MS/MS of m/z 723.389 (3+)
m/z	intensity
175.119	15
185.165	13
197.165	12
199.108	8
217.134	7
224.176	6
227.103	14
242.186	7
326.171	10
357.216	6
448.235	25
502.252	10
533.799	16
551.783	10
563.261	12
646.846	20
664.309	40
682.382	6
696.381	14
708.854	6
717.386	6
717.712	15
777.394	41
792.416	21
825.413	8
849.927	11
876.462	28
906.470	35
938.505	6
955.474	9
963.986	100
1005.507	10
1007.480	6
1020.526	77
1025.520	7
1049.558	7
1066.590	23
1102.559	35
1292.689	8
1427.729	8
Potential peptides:
1. KLDLDRPVEPEVLTDC[Carbamidomethyl]LR - highly likely, 90%
Modifications: carbamidomethylation on C16 | Chemical formula: C93H158N26O31S | Monoisotopic mass: 2167.1307 Da | Intensity explained: 89% | Bonds covered: 14 of 17 | Source protein: Oxidoreductase (FRAAL0401, Q0RTM2) | Protein positions: 20-37 | Stretches of unproven order: P7-E9, C16-L17
Matched peaks:
* 175.119 = y1+
* 199.108 = int EP-CO
* 224.176 = b2-H2O+
* 227.103 = int EP
* 242.186 = b2+
* 326.171 = int PVE
* 357.216 = b3+
* 448.235 = y3+
* 533.799 = b9++
* 551.783 = y9++
* 563.261 = y4+
* 646.846 = b11++
* 664.309 = y5+
* 696.381 = b12++
* 717.386 = prec-H2O+++
* 717.712 = prec-NH3+++
* 777.394 = y6+
* 792.416 = y13++
* 849.927 = y14++
* 876.462 = y7+
* 906.470 = y15++
* 955.474 = y16-NH3++
* 963.986 = y16++
* 1005.507 = y8+
* 1020.526 = y17++
* 1049.558 = b9-NH3+
* 1066.590 = b9+
* 1102.559 = y9+
* 1292.689 = b11+
* 1427.729 = y12+

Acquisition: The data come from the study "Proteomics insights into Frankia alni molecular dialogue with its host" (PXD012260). Taxon: Frankia alni ACN14a. Sample conditions: strain: ACN14a. Protease: trypsin. For these measurements the instrument was Q Exactive.